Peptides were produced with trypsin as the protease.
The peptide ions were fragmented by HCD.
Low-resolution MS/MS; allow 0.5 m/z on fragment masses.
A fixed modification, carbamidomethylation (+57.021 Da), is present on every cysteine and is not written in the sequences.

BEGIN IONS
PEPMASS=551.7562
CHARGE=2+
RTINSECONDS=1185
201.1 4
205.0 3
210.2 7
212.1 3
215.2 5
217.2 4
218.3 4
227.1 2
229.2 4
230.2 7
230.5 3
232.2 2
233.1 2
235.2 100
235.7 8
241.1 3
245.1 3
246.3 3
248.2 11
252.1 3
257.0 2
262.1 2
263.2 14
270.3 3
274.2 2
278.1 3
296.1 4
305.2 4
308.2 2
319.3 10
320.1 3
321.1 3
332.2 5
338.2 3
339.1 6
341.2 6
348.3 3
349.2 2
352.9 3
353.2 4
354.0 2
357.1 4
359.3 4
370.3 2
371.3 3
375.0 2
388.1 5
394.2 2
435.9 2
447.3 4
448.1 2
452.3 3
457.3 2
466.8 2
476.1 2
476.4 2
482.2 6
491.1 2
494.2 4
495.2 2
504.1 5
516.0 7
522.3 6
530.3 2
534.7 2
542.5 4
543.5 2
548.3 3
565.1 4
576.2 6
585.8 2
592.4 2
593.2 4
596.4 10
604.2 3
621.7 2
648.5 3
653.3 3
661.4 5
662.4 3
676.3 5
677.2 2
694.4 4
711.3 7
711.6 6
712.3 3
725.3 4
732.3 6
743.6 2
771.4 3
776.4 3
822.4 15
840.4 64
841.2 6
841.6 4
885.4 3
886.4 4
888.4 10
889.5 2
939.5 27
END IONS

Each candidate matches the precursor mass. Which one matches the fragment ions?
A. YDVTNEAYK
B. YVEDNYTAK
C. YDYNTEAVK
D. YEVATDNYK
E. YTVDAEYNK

It is B, YVEDNYTAK.

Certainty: 99%
Assigned peaks:
| m/z | ion |
|---|---|
| 235.2 | a2 |
| 840.4 | y7 |
| 939.5 | y8 |
| 822.4 | y7-H2O |
| 263.2 | b2 |
| 319.3 | y3 |
| 596.4 | y5 |
| 694.4 | y6-NH3 |
| 604.2 | b5-NH3 |
| 885.4 | b7 |